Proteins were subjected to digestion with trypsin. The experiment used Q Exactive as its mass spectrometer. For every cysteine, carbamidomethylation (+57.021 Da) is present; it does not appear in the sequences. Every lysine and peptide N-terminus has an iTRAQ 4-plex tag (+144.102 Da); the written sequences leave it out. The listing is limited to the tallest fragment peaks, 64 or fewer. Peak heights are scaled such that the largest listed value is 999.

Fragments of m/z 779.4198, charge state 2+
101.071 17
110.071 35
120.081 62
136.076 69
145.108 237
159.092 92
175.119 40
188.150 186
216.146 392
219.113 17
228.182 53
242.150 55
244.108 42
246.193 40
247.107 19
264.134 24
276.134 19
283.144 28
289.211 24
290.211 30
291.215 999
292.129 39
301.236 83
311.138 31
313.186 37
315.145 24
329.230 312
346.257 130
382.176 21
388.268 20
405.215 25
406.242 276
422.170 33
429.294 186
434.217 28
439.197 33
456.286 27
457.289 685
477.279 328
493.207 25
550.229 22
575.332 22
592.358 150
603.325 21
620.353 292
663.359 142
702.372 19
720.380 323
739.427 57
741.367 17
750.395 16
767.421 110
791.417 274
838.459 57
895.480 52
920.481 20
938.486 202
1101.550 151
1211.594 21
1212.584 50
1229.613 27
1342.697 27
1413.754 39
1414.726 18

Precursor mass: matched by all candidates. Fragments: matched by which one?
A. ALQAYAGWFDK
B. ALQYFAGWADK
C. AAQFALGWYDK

The answer is B.

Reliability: 99%
Matched peaks: 291.22 y1+; 457.29 b3+; 216.15 b1+; 477.28 y3+; 720.38 y5+; 329.23 b2+; 620.35 b4+; 406.24 y2+; 791.42 y6+; 145.11 cleaved tag; 938.49 y7+; 429.29 a3+; 188.15 a1+; 1101.55 y8+; 592.36 a4+; 663.36 y4+; 767.42 b5+; 159.09 imm W; 301.24 a2+; 136.08 imm Y; 120.08 imm F; 838.46 b6+; 739.43 a5+; 242.15 LQ internal; 895.48 b7+; 1212.58 y9-NH3+; 244.11 GW internal; 292.13 QY internal; 439.20 QYF internal; 311.14 YF internal; 283.14 YF-CO internal; 1342.70 y10+; 1229.61 y9+; 405.22 LQY internal; 264.13 QY-CO internal; 315.15 AGW internal; 603.33 b4-NH3+; 1211.59 y9-H2O+; 382.18 YFA internal; 920.48 y7-H2O+; 702.37 y5-H2O+; 276.13 FAG internal; 219.11 FA internal; 101.07 imm Q; 750.40 b5-NH3+